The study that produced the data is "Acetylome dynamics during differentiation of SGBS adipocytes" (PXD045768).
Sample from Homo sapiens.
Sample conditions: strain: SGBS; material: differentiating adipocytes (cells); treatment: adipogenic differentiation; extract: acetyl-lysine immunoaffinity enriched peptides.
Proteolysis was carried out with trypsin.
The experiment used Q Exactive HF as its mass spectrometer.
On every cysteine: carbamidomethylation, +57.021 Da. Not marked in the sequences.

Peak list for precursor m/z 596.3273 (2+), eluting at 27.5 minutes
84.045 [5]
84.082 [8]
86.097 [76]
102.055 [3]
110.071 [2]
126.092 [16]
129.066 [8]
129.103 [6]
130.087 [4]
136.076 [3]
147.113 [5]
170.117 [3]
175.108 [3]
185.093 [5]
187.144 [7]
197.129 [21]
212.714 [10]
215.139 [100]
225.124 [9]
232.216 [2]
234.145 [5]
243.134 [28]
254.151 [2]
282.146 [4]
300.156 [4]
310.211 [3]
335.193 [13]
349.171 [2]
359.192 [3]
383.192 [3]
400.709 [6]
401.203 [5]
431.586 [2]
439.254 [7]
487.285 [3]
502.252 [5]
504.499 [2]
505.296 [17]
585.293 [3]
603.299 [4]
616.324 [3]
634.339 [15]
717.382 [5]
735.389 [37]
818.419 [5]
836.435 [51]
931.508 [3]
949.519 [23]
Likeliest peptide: EIITTEK[+42.0106]TSK
Estimated confidence: confident
Not ruled out: none
Error: +0.5 ppm | Bond coverage: 8 of 9 | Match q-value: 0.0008 | Protein: Trifunctional enzyme subunit alpha, mitochondrial (HADHA, P40939) | Location: 510-519 | Observed mass: 1190.640 Da | Termini: one end was not made by the enzyme
Fragment ions: {"215.139": "a2", "86.097": "imm. L/I", "836.435": "y7", "735.389": "y6", "243.134": "b2", "949.519": "y8", "505.296": "y4", "126.092": "imm. K(ac)-NH3", "634.339": "y5", "335.193": "y3", "225.124": "b2-H2O", "84.082": "imm. K-NH3", "439.254": "b4-H2O", "129.103": "y1-H2O", "401.203": "internal-TEK[+42.0106]", "84.045": "imm. E-H2O", "234.145": "y2", "147.113": "y1", "717.382": "y6-H2O", "502.252": "internal-TTEK[+42.0106]", "818.419": "y7-H2O", "130.087": "y1-NH3", "282.146": "internal-EK[+42.0106]-H2O", "300.156": "internal-EK[+42.0106]", "383.192": "internal-TEK[+42.0106]-H2O", "102.055": "a1", "487.285": "y4-H2O", "931.508": "y8-H2O", "616.324": "y5-H2O", "359.192": "y6-H2O++"}